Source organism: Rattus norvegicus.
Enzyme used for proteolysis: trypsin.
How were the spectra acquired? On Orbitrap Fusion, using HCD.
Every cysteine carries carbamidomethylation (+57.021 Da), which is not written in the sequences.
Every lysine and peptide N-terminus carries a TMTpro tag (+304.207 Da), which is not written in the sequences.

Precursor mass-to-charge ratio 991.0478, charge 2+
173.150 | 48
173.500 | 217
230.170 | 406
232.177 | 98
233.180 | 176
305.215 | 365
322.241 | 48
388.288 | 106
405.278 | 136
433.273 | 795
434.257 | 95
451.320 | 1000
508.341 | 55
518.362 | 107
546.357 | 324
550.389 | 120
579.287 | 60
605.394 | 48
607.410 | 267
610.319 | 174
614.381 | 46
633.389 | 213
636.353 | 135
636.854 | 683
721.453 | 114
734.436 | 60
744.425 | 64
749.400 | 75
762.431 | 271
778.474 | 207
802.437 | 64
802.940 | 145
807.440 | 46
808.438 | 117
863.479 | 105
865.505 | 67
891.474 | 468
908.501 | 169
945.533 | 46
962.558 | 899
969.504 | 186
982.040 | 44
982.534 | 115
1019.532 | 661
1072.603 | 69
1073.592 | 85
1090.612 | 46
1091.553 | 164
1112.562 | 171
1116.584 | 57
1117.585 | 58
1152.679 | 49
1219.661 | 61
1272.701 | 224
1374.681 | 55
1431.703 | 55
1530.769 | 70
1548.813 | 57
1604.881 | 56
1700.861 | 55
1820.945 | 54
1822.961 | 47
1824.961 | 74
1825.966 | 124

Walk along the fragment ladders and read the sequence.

For the precursor at m/z 991.0478 in charge state 2+, the neutral mass is 1980.081 Da.

y series | from C-terminus | start H2O + H+ (19.018):
y1 451.320: +432.302 = K(+304.21)
y2 550.389: +99.069 = V
y3 607.410: +57.021 = G
y4 721.453: +114.043 = N
y5 778.474: +57.021 = G
y6 865.505: +87.031 = S
y7 962.558: +97.053 = P
y8 1090.612: +128.054 = Q
y9 1219.661: +129.049 = E
y(n) 1548.813: +329.152 = an open gap
The whole peptide (MH+) lies 432.28 above the last y ion, matching Q with the terminal +304.21

b ladder, read from the N-terminal end, beginning with a proton (1.007):
b1 433.273: +432.266 = Q with the terminal +304.21
b2 546.357: +113.084 = L/I
b3 633.389: +87.032 = S
b4 762.431: +129.042 = E
b5 891.474: +129.043 = E
b6 1019.532: +128.058 = Q
b7 1116.584: +97.052 = P
b(n) 1374.681: +258.097 = a gap consistent with E + E
b(n) 1431.703: +57.022 = G
b(n) 1530.769: +99.066 = V
What is left from the last b ion to MH+ less water: 432.31 = K(+304.21)

The match is QLSEEQPSGNGVK (calculated mass 1980.077 Da). These steps cannot tell L from I.

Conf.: almost certain
Matched peaks:
305.22 cleaved tag
405.28 a1
433.27 b1
451.32 y1
518.36 a2
546.36 b2
550.39 y2
605.39 a3
607.41 y3
633.39 b3
721.45 y4
734.44 a4
744.43 b4-H2O
762.43 b4
778.47 y5
863.48 a5
865.51 y6
891.47 b5
945.53 y7-NH3
962.56 y7
982.04 parent-H2O++
982.53 parent-NH3++
1019.53 b6
1072.60 y8-H2O
1073.59 y8-NH3
1090.61 y8
1116.58 b7
1117.59 b7 13C
1219.66 y9
1374.68 b10
1431.70 b11
1530.77 b12
1548.81 y12